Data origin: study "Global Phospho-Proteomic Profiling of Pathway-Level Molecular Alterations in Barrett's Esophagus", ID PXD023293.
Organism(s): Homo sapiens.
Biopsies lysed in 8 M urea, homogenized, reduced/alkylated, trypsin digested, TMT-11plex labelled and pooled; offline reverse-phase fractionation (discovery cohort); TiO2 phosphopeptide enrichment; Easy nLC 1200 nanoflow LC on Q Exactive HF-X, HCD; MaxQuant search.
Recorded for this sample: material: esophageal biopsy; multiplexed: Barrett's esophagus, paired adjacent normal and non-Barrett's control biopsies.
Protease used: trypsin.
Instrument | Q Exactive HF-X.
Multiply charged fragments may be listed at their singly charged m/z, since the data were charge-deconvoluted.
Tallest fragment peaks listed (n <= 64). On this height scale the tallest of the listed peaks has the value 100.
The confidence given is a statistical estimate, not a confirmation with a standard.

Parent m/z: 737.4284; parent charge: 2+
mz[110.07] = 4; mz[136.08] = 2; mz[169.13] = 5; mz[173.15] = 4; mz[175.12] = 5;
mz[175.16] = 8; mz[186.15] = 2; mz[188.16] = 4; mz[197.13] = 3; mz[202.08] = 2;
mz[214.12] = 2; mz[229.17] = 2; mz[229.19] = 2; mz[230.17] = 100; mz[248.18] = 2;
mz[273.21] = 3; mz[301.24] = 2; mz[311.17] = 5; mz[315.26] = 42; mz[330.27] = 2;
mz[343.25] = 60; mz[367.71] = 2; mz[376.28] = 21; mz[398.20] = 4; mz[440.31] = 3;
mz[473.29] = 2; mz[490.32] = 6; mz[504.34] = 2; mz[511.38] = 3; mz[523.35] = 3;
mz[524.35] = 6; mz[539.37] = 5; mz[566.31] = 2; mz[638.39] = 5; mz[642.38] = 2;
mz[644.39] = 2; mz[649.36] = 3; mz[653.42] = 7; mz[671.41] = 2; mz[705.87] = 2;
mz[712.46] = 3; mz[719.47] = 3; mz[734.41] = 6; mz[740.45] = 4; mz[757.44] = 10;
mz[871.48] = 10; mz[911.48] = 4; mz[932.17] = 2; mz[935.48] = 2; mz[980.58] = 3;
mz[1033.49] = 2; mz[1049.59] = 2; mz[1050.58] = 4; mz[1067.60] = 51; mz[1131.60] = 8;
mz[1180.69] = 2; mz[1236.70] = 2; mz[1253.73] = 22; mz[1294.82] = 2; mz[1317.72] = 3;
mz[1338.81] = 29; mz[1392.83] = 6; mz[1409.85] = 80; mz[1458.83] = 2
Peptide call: [TMT6plex]-LPVNSPM[Oxidation]NK[TMT6plex]
Match confidence: 80%
Alternative assignments: [TMT6plex]-LPVNSP[Oxidation]MNK[TMT6plex] (prob. 15%)
Source protein: Chromogranin-A (CHGA, P10645); Protein positions: 19-27
Peaks accounted for for the first candidate: tag ion 230.17, b1 343.25, y8-CH4SO 1067.60, a1 315.26, y1 376.28, y5-CH4SO 757.44, y6-CH4SO 871.48, y8 1131.60, b4 653.42, y4 734.41, y2 490.32, b3 539.37, internal-PVN 311.17, b5 740.45, internal-PVNS 398.20, a3 511.38, a5 712.46, b2 440.31, y2-NH3 473.29, y4²⁺ 367.71, y8²⁺ 566.31, y6 935.48